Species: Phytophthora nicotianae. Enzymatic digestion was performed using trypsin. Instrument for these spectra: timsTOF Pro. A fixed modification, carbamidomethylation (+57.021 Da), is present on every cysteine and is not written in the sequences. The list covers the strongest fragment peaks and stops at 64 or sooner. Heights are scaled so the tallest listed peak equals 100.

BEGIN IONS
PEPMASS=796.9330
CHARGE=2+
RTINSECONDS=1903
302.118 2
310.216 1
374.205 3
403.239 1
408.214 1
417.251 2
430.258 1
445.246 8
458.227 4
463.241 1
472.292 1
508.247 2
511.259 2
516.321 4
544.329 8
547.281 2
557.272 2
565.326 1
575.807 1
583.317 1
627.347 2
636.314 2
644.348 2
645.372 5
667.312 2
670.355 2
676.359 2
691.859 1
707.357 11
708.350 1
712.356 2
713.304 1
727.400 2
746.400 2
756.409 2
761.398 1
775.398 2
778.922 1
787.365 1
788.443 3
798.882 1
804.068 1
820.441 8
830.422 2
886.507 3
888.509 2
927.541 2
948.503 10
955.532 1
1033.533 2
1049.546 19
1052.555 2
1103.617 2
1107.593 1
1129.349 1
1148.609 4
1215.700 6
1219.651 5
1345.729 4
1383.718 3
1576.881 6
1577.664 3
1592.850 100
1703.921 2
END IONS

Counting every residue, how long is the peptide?
Its length is 14 residues.

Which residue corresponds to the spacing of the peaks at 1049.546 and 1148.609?
Subtraction gives 99.063, which matches the residue mass of valine (V) (99.068).

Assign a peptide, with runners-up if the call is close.
PLYAVTQLAQTTMR
Posterior probability: 99%
Runners-up: none

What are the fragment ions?
374.205 (b3+), 417.251 (a4+), 445.246 (b4+), 508.247 (y4+), 627.347 (b6-H2O+), 636.314 (y5+), 645.372 (b6+), 691.859 (y12++), 707.357 (y6+), 820.441 (y7+), 886.507 (b8+), 948.503 (y8+), 1049.546 (y9+), 1148.609 (y10+), 1219.651 (y11+), 1592.850 (precursor+)

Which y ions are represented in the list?
y4, y5, y6, y7, y8, y9, y10, y11 and y12.

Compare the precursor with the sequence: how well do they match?
With a calculated m/z of 796.9269, the error comes to +7.7 ppm.

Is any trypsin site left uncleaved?
Missed cleavages: none.

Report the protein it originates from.
Stomatin protein (AM587_10008372, W2MCM2), residues 150 to 163 (other genes whose proteins hold it: 2).